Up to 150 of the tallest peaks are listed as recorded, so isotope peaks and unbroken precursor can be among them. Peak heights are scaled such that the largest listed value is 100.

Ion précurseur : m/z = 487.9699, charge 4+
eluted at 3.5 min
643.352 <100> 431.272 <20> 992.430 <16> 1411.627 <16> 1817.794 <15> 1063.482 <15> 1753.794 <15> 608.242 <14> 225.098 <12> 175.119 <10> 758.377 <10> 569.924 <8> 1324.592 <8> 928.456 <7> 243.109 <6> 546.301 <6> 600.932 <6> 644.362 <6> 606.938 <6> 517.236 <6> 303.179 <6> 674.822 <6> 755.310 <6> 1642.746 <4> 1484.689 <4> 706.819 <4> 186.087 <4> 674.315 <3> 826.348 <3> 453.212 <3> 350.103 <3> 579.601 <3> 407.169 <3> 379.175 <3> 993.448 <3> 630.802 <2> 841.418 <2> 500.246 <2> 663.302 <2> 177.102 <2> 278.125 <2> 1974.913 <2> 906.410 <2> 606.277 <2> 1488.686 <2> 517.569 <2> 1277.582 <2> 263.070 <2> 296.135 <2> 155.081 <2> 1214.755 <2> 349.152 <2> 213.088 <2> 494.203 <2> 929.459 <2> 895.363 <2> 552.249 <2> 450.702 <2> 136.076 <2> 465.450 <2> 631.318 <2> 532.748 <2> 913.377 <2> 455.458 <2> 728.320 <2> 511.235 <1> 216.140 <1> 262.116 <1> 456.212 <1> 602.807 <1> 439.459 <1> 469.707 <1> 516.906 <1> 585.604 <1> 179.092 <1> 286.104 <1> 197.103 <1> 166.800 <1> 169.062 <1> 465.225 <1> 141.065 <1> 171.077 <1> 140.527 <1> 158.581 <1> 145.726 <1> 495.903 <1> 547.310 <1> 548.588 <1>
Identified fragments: 175.12 y(1) +R; 303.18 y(2) +Q; 431.27 y(3) +K; 216.14 y(3)(2+); 546.30 y(4) +D; 643.35 y(5) +P; 758.38 y(6) +D; 453.21 y(7)(2+) +M[Oxidation]; 1063.48 y(9) +AS; 1324.59 y(12) +GGF; 1411.63 y(13) +S; 516.91 y(14)(3+) +H; 243.11 b(3) +GGQ; 841.42 y(7)-CH4SO; 1484.69 y(14)-CH4SO; 1642.75 y(16)-CH4SO; 1817.79 y(17)-NH3; 225.10 b(3)-H2O; 296.14 b(4)-H2O; 608.24 b(7)-NH3; 186.09 int(GQ); 213.09 int(DP); 262.12 int(GGF); 263.07 int(M[Oxidation]D); 349.15 int(SGGF); 350.10 int(SM[Oxidation]D); 456.21 int(DPDK)
What it could be:
* GGQASHSGGFASM[Oxidation]DPDKQR - 99%
Modified residues: oxidation on M13; Mass error: +0.6 ppm; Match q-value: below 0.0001; From protein: Conidiation-specific protein 10 (SMACR_03018, A0A8S8ZJL9); Residues: 59-77; Taxon: Sordaria macrospora; Measured neutral mass: 1947.850 Da

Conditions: Organism: Sordaria macrospora. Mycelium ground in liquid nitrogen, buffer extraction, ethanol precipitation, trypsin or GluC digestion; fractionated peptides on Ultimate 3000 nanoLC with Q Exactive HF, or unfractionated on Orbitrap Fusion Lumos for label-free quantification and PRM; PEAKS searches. Sample details: strain: R19027 (wild type); genotype: wild type; genome: PRJNA391581; material: mycelium; time: 7 days; medium: BMM liquid medium; method: trypsin digestion, pH 8. Cleavage enzyme: trypsin.